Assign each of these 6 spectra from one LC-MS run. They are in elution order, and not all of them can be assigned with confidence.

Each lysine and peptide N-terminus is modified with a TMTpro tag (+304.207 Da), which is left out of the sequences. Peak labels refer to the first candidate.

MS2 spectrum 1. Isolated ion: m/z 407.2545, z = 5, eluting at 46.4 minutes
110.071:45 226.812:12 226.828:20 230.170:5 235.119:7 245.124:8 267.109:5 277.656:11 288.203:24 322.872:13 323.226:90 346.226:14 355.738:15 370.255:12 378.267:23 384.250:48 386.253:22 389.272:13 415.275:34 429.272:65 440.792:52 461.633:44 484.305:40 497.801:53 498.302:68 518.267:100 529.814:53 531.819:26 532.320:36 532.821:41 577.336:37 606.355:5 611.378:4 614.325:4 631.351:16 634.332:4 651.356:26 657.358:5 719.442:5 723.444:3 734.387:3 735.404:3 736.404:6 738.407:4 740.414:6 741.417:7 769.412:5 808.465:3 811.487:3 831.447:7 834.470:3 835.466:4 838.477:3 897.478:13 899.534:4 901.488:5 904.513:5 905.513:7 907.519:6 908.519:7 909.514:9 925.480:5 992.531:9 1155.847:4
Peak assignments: none
Likeliest peptide: not identified

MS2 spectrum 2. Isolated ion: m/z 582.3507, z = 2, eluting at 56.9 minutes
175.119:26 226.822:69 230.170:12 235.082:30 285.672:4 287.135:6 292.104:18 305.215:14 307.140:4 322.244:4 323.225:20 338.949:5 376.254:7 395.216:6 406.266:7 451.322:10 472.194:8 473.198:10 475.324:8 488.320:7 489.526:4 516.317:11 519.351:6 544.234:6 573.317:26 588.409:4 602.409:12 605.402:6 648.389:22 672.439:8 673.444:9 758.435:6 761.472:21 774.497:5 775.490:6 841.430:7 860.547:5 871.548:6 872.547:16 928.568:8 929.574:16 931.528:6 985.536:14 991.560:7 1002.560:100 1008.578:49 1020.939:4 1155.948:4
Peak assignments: 175.12 is y1 +R; 516.32 is y4 +LVE; 758.44 is y6 +IE; 406.27 is b1 +T; 519.35 is b2 +I; 648.39 is b3 +E; 761.47 is b4 +L; 860.55 is b5 +V; 287.14 is y2-NH3; 305.22 is cleaved tag
Likeliest peptide: TIELVER
Assignment confidence: 0.80
Other candidates: none found

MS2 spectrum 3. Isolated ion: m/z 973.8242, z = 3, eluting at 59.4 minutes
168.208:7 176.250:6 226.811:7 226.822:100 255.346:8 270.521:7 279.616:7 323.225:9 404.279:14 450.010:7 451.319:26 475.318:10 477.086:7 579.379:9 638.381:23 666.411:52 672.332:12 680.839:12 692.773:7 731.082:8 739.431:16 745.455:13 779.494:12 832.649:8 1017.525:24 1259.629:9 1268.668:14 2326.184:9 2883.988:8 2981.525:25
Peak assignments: 451.32 is y1 +K; 579.38 is y2 +Q; 666.41 is y3 +S; 779.49 is y4 +I; 1268.67 is y9; 404.28 is b1 +V; 475.32 is b2 +A; 638.38 is b3 +Y; 739.43 is b4 +T; 1017.53 is b6 +YD; 1259.63 is b8 +NQ
Likeliest peptide: VAYTYDNQTYQGESDTISQK
Assignment confidence: 0.99
Other candidates: none found
Molecular formula: C115[13C]14H197N27[15N]4O45
Explained intensity: 44%
Protein: Zinc-regulated TonB-dependent outer membrane receptor (Bd3370, Q6MI10)
Protein's organism: Bdellovibrio bacteriovorus
Residues the ladder does not order: Y5-D6, N7-Q8, T9-Q11, G12-T16

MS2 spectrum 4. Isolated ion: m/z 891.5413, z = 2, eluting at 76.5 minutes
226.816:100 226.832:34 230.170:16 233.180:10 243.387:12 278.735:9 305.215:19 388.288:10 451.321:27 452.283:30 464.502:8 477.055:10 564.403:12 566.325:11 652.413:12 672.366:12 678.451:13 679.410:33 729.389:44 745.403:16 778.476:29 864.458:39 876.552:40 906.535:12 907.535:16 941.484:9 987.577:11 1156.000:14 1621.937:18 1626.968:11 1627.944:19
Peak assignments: 451.32 is y1 +K; 564.40 is y2 +L; 678.45 is y3 +N; 876.55 is y5 +PT; 452.28 is b1 +F; 566.33 is b2 +N; 679.41 is b3 +L; 778.48 is b4 +V; 906.54 is b5 +Q; 987.58 is y6-NH3; 305.22 is cleaved tag
Likeliest peptide: FNLVQPTNLK
Assignment confidence: 0.99
Other candidates: none found
Molecular formula: C70[13C]14H138N16[15N]4O21
Explained intensity: 36%
Protein: Bdellovibrio beta-sandwich domain-containing protein (Bd1044, Q6MP24)
Protein's organism: Bdellovibrio bacteriovorus
Residues the ladder does not order: P6-T7

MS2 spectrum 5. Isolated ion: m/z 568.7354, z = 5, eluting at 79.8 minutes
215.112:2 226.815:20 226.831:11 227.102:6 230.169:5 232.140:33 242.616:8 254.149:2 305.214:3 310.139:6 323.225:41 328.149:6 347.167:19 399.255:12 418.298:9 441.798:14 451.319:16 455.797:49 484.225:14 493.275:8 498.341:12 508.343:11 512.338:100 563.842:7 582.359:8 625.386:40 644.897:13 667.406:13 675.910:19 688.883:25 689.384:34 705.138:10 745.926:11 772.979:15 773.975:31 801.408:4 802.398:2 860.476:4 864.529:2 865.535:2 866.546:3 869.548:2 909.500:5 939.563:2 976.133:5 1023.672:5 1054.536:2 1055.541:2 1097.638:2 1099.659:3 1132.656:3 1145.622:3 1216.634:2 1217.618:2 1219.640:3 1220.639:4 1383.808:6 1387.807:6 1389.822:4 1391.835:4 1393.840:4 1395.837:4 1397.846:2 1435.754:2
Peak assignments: none
Likeliest peptide: no peptide assigned

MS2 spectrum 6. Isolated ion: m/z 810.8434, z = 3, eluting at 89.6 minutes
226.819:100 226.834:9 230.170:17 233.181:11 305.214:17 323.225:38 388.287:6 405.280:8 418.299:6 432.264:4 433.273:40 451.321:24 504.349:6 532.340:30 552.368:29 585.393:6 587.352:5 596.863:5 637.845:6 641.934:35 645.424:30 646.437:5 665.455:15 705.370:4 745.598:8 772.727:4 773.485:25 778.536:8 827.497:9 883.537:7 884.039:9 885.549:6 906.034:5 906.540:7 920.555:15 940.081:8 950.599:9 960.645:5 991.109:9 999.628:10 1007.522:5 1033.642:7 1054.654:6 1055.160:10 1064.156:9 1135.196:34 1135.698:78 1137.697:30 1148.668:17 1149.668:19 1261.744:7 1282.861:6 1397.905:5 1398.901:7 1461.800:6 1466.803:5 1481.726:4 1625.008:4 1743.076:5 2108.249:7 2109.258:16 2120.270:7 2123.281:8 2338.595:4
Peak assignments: none
Likeliest peptide: unknown

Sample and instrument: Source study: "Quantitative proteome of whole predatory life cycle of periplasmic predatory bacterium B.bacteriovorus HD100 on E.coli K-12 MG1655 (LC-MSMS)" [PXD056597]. The analysed material came from Bdellovibrio bacteriovorus HD100. Recorded for this sample: strain: HD100 and K-12 MG1655; material: cell pellet; genotype: wild type; medium: Ca/HEPES buffer. For digestion, trypsin was used. The instrument in this experiment was Orbitrap Fusion Lumos.